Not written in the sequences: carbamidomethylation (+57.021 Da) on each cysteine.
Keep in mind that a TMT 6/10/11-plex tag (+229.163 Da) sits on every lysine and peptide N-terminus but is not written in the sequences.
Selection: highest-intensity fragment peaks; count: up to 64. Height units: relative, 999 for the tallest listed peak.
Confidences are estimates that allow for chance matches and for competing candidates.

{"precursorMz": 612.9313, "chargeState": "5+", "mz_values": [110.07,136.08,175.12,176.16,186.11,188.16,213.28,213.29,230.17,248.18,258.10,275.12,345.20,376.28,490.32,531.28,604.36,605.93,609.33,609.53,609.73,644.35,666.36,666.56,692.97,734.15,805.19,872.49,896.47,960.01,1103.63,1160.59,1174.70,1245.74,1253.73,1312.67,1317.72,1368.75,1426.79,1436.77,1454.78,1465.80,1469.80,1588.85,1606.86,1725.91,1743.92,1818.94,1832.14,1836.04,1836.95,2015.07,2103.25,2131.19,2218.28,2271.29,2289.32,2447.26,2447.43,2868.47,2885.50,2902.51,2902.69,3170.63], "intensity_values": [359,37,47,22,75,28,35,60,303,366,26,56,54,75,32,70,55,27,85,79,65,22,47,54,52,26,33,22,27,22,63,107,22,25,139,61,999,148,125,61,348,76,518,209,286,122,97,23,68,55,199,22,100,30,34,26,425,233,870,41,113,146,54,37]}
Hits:
1. WDTNKVDHHTDKYENNK (confidence 99%)
Formula: C124[13C]16H214N32[15N]4O40
Precursor mass error: -1.1 ppm
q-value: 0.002
Order not shown by the fragments: W1-D2, T3-K5, V6-D7, Y13-E14
Ion assignments: y1 +K (376.28); y2 +N (490.32); y3 +N (604.36); y5 +YE (896.47); y6 +K (1253.73); y7 +D (1368.75); y8 +T (1469.80); y9 +H (1606.86); y10 +H (1743.92); b2 +WD (531.28); b5 +TNK (1103.63); b7 +VD (1317.72); b8 +H (1454.78); y9-H2O (1588.85); y10-H2O (1725.91); b8-H2O (1436.77); a8 (1426.79); p-H2O^5 (609.33); p-NH3^5 (609.53); internal HH (275.12); H immonium (110.07); Y immonium (136.08); intact tag (230.17); p-NH3^5 M+1 (609.73)

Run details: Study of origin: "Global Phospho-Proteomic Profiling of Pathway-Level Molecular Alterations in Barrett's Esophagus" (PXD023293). Organism: Homo sapiens. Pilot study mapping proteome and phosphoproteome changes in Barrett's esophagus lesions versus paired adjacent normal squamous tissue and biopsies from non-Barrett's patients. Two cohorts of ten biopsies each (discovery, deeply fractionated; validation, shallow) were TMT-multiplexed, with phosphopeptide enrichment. Sample conditions: material: esophageal biopsy; multiplexed: Barrett's esophagus, paired adjacent normal and non-Barrett's control biopsies. The proteins underwent trypsin digestion. Spectrometer: Q Exactive HF-X. Where isotope peaks gave a fragment's charge, it was converted to its singly charged m/z.